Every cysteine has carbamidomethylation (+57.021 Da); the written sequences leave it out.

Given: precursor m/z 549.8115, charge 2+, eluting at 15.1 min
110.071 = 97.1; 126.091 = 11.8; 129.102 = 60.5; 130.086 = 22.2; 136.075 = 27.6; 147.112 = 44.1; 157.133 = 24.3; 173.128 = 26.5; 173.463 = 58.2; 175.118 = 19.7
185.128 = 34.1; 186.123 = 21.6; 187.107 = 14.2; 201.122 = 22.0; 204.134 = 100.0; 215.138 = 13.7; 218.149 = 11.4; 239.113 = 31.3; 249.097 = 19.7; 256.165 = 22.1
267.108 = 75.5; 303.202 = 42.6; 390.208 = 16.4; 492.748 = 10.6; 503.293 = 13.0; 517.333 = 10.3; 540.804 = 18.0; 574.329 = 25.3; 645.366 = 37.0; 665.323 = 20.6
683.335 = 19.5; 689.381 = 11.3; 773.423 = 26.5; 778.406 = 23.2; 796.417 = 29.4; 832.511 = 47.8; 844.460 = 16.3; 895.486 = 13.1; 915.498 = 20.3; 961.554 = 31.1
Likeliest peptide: HETTITLVGK
Probability: 0.99
Calculated mass: 1097.6081 Da
Mass error: +0.3 ppm
Intensity explained: 63%
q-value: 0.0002
Observed mass: 1097.608 Da
Residues the ladder does not order: T3-I5
Peak identities:
ion	m/z
y1	147.112
y2	204.134
y3	303.202
y5	517.333
y8	832.511
y9	961.554
b2	267.108
b6	683.335
b7	796.417
b8	895.486
y1-H2O	129.102
y1-NH3	130.086
y2-H2O	186.123
y2-NH3	187.107
b2-H2O	249.097
b6-H2O	665.323
b7-H2O	778.406
a2	239.113
p-H2O^2	540.804
internal TI	215.138
imm(H)	110.071

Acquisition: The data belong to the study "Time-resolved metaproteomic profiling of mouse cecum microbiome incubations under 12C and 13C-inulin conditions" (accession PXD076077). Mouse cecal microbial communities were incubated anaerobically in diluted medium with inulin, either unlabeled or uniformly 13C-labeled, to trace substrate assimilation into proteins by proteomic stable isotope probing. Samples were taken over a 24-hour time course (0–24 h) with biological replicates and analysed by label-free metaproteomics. Proteolysis was carried out with trypsin. MS instrument: Orbitrap Fusion | fragmentation: HCD.